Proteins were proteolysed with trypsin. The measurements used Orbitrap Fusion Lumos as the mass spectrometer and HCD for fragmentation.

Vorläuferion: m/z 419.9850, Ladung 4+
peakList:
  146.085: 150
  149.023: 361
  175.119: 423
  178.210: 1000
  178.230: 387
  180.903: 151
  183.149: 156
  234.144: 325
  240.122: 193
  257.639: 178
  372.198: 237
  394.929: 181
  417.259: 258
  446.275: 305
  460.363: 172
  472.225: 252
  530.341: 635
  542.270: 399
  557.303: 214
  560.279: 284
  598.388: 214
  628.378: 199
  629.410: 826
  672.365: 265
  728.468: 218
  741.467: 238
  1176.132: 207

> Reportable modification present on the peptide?
Yes, namely a diglycine remnant of ubiquitin on K12.

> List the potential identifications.
RTNSTFNQVVLK[GG]R (99%)

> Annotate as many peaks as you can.
629.410 is y4, 530.341 is y3, 175.119 is y1, 542.270 is b5-H2O, 560.279 is b5, 417.259 is y2, 372.198 is b3

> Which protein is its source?
Large ribosomal subunit protein eL18 (RPL18, Q07020), residues 38 to 50.